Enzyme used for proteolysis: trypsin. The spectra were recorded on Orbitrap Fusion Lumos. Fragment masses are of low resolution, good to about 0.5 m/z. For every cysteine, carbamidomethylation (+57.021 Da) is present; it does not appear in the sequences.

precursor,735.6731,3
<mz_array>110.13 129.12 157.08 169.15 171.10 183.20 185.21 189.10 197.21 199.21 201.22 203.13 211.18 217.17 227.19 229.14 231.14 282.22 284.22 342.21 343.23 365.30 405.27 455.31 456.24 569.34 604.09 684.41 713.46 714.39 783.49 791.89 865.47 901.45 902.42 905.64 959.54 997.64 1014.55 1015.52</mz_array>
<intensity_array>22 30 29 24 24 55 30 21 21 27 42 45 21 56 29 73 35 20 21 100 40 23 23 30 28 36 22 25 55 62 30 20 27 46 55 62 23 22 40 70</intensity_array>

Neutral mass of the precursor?
Result 2203.997 Da; calc: (m/z − 1.00728) × 3.

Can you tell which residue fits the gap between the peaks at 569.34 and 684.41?
The step is 115.07; aspartate (D) has residue mass 115.03 and matches it.

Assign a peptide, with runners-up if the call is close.
1. TDAGMFDVSHM(+15.99)TIVDLHGSR	98%

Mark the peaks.
* 110.13 = Imm-H
* 157.08 = y1-H2O
* 189.10 = a2
* 199.21 = b2-H2O
* 217.17 = b2
* 569.34 = y5
* 684.41 = y6
* 783.49 = y7
* 791.89 = y14++
* 865.47 = y15++
* 959.54 = y17++
* 997.64 = y9

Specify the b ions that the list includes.
b2.